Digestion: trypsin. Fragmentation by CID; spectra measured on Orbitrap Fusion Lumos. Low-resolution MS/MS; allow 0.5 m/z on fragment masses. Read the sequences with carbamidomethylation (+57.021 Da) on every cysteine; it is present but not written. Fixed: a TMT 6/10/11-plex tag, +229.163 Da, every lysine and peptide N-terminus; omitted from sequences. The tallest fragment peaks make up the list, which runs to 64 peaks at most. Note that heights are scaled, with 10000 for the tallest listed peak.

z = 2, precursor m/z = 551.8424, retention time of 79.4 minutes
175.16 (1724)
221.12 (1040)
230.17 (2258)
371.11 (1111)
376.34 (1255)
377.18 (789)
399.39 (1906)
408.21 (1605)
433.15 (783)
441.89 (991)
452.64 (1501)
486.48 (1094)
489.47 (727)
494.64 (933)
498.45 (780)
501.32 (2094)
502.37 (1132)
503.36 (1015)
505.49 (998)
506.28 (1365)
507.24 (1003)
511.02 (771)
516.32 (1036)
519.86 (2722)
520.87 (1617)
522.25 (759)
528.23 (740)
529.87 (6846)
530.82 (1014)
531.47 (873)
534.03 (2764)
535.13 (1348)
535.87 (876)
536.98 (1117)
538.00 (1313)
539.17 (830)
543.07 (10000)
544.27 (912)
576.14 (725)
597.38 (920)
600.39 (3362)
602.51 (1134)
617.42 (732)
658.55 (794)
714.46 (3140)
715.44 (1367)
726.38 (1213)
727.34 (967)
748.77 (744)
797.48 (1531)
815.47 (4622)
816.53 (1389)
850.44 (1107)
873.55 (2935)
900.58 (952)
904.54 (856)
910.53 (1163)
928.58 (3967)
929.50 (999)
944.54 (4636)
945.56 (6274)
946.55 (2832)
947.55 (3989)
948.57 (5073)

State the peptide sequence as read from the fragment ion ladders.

With m/z 551.8424 and charge 2+, the precursor has a neutral mass of 1101.670 Da.

The y ions, taken from the C-terminus, build up from water plus a proton (19.018):
y1 175.16: +156.14 = R
y(n) 602.51: +427.35 = a gap, not read here
y(n) 715.44: +112.93 = L/I
y(n) 816.53: +101.09 = T
From the last y ion to the intact peptide (MH+): 286.15 = G with the terminal +229.16

b series from the N-terminal end, starting value H+ (1.007):
b(n) 501.32: +500.31 = tentatively D + R, after taking off the terminal +229.16, order unknown
b(n) 600.39: +99.07 = V
b(n) 714.46: +114.07 = N
b(n) 815.47: +101.01 = T
b(n) 928.58: +113.11 = L/I
From the last b ion to the whole peptide (MH+, less water): 156.09 = R

So the match is GTLVNTLR, and its mass works out to 1101.671 Da. Caveat: nothing in these steps tells L from I.

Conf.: very strong
Explained peaks: 175.16 is y1; 501.32 is b3; 543.07 is precursor-H2O++; 600.39 is b4; 602.51 is y5; 714.46 is b5; 715.44 is y6; 797.48 is b6-H2O; 815.47 is b6; 816.53 is y7; 900.58 is a7; 910.53 is b7-H2O; 928.58 is b7; 929.50 is b7 isotope